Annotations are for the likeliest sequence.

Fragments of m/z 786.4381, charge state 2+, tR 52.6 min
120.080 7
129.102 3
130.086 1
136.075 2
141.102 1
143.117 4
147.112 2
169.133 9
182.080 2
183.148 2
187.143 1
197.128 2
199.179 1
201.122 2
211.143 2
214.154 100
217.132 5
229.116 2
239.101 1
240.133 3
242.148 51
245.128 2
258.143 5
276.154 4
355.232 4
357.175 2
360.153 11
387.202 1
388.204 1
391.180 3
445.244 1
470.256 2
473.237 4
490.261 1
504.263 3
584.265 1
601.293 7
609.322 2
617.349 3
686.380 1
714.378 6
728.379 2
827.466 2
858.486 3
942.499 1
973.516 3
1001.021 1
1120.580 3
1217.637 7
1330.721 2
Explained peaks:
m/z 147.112: y1
m/z 276.154: y2
m/z 391.180: y3
m/z 504.263: y4
m/z 617.349: y5
m/z 858.486: y7
m/z 973.516: y8
m/z 1120.580: y9
m/z 1217.637: y10
m/z 609.322: y10^2
m/z 1330.721: y11
m/z 242.148: b2
m/z 355.232: b3
m/z 714.378: b6
m/z 827.466: b7
m/z 129.102: y1-18
m/z 130.086: y1-17
m/z 258.143: y2-18
m/z 728.379: y6-17
m/z 214.154: a2
m/z 686.380: a6
m/z 183.148: LP-28 internal
m/z 201.122: DL-28 internal
m/z 211.143: LP internal
m/z 217.132: PF-28 internal
m/z 229.116: DL internal
m/z 245.128: PF internal
m/z 357.175: DLQ internal
m/z 360.153: PFD internal
m/z 470.256: DLQI internal
m/z 473.237: LPFD internal
m/z 601.293: PFDLQ internal
m/z 120.080: imm(F)
Hits:
1. [Carbamidomethyl]-AILPFDLQIIDEK (confidence 70%)
Neutral mass: 1570.862 Da

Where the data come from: Protein cleavage by trypsin. Fragmentation by HCD.